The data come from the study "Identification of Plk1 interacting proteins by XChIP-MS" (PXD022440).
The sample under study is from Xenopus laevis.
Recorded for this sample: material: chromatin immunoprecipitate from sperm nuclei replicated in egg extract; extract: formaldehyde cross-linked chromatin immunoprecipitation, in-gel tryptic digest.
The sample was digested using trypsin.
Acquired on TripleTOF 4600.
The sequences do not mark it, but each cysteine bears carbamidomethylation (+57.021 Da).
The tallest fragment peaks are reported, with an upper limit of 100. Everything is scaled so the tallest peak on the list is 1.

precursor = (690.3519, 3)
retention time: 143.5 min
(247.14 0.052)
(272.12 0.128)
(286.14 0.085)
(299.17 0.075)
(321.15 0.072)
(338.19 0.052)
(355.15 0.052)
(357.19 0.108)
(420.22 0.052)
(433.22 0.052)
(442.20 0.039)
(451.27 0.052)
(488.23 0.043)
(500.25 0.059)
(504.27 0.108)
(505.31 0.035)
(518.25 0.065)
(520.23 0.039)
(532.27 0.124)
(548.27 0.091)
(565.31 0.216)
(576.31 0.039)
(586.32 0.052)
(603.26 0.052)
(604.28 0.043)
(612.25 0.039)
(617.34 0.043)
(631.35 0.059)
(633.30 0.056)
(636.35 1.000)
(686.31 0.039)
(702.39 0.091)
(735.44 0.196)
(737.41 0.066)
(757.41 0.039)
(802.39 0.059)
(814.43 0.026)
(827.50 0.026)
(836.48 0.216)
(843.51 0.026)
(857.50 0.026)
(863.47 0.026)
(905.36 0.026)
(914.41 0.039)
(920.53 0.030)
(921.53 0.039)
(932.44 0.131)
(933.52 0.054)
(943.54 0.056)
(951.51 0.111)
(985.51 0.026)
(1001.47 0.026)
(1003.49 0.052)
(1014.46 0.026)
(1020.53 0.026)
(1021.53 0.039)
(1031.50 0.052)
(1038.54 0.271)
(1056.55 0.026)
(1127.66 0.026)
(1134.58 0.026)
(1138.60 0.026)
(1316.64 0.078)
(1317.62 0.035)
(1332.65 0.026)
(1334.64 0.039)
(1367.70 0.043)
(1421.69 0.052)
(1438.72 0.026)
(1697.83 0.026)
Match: VGDIFVADDVSDTVANIYR - 99%
Monoisotopic mass: 2068.0113 Da
Mass error: +10.9 ppm
Backbone bonds with an ion: 11 of 18
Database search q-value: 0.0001
Observed mass: 2068.034 Da
Peaks accounted for: [(338.19, "y(2) +YR"), (451.27, "y(3) +I"), (565.31, "y(4) +N"), (636.35, "y(5) +A"), (836.48, "y(7) +TV"), (272.12, "b(3) +VGD"), (532.27, "b(5) +IF"), (631.35, "b(6) +V"), (702.39, "b(7) +A"), (932.44, "b(9) +DD"), (1031.50, "b(10) +V"), (321.15, "y(2)-NH3"), (548.27, "y(4)-NH3"), (1020.53, "y(9)-H2O"), (914.41, "b(9)-H2O"), (286.14, "int. GDI"), (299.17, "int. ANI")]